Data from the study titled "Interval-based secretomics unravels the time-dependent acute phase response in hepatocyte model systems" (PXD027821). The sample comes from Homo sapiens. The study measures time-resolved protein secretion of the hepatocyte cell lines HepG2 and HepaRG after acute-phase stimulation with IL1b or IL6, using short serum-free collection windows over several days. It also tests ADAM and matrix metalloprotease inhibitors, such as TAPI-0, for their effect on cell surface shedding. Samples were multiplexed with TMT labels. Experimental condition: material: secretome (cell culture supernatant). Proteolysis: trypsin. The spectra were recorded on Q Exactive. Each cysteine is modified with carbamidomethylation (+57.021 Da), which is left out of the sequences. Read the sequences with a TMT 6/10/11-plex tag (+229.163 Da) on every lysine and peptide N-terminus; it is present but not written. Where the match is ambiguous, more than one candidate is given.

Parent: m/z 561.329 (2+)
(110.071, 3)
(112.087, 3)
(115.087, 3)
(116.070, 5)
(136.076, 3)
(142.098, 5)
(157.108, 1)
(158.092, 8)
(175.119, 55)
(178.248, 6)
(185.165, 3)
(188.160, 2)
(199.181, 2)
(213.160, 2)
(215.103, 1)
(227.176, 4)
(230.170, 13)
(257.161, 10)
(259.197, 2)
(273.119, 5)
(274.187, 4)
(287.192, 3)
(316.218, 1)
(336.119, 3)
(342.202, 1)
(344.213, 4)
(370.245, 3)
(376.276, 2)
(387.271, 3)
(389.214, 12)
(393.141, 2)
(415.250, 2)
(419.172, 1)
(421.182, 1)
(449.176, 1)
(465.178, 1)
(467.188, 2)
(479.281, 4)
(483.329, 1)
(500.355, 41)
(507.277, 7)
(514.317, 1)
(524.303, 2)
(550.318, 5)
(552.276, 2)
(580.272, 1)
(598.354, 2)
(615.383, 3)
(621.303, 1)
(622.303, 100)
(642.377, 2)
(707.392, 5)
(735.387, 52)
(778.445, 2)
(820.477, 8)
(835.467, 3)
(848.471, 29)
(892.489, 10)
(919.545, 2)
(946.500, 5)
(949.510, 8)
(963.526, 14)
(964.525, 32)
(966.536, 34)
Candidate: GGYDLLVR
Confidence: 0.99
Calculated mass: 1120.6443 Da | Explained intensity: 69% | Cleavages seen: 7 of 7 | From protein: Coatomer subunit gamma-2 (COPG2, Q9UBF2) | Protein's organism: Homo sapiens
Peak identities: 112.087 Imm-R-NH3 | 136.076 Imm-Y | 157.108 y1-H2O+ | 158.092 y1-NH3+ | 175.119 y1+ | 185.165 internal LV-CO | 199.181 internal LL-CO | 213.160 internal LV | 227.176 internal LL | 230.170 tag ion | 257.161 y2-NH3+ | 259.197 a1+ | 274.187 y2+ | 287.192 b1+ | 316.218 a2+ | 336.119 internal GYD | 342.202 internal DLL | 344.213 b2+ | 370.245 y3-NH3+ | 387.271 y3+ | 479.281 a3+ | 483.329 y4-NH3+ | 500.355 y4+ | 507.277 b3+ | 598.354 y5-NH3+ | 615.383 y5+ | 622.303 b4+ | 707.392 a5+ | 735.387 b5+ | 778.445 y6+ | 820.477 a6+ | 835.467 y7+ | 848.471 b6+